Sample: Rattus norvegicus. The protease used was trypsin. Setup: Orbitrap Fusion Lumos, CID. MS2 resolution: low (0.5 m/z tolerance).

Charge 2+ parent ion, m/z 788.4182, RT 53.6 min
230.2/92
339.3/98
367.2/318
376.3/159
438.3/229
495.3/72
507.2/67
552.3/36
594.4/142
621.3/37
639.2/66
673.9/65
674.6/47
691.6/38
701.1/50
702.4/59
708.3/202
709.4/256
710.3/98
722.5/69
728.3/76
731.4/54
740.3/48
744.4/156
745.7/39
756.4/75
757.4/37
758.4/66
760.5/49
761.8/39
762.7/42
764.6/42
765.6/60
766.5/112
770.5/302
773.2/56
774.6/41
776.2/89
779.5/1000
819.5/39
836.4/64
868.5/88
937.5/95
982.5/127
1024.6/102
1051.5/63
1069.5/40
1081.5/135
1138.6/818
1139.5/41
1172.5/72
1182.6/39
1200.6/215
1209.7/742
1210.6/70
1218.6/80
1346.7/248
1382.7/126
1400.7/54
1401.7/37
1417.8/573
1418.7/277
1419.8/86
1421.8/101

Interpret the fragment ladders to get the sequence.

Precursor neutral mass is 1574.822 Da (m/z 788.4182, charge state 2+).

y series, C-terminal end first, starting from the mass of water plus a proton (19.018):
y1 376.3: +357.3 = K(+229.16)
y2 507.2: +130.9 = M
y3 594.4: +87.2 = S
y4 708.3: +113.9 = N
y5 836.4: +128.1 = Q
y6 937.5: +101.1 = T
y7 1024.6: +87.1 = S
y8 1081.5: +56.9 = G
y9 1138.6: +57.1 = G
y10 1209.7: +71.1 = A
Whole peptide (MH+) minus the last y ion: 366.1 = H with the terminal +229.16

From a start of one proton (1.007), the b ions read from the N-terminal end:
b1 367.2: +366.2 = H with the terminal +229.16
b2 438.3: +71.1 = A
b3 495.3: +57.0 = G
b4 552.3: +57.0 = G
b5 639.2: +86.9 = S
b6 740.3: +101.1 = T
b7 868.5: +128.2 = Q
b8 982.5: +114.0 = N
b9 1069.5: +87.0 = S
b10 1200.6: +131.1 = M
From the final b ion to the whole peptide (MH+ minus water): 357.2 = K(+229.16)

Peptide matched to the spectrum: (+229.16)-HAGGSTQNSMK(+229.16), computed mass 1574.824 Da.

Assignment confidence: 99%
Peaks accounted for: y1 at 376.3, y2 at 507.2, y3 at 594.4, y4 at 708.3, y5 at 836.4, y6 at 937.5, y7 at 1024.6, y8 at 1081.5, y9 at 1138.6, y10 at 1209.7, b1 at 367.2, b2 at 438.3, b3 at 495.3, b4 at 552.3, b5 at 639.2, b6 at 740.3, b7 at 868.5, b8 at 982.5, b9 at 1069.5, b10 at 1200.6, y5-NH3 at 819.5, b5-H2O at 621.3, b6-H2O at 722.5, b9-H2O at 1051.5, b10-H2O at 1182.6, a1 at 339.3, a10 at 1172.5, precursor-H2O^2 at 779.5, y9 isotope at 1139.5, y10 isotope at 1210.6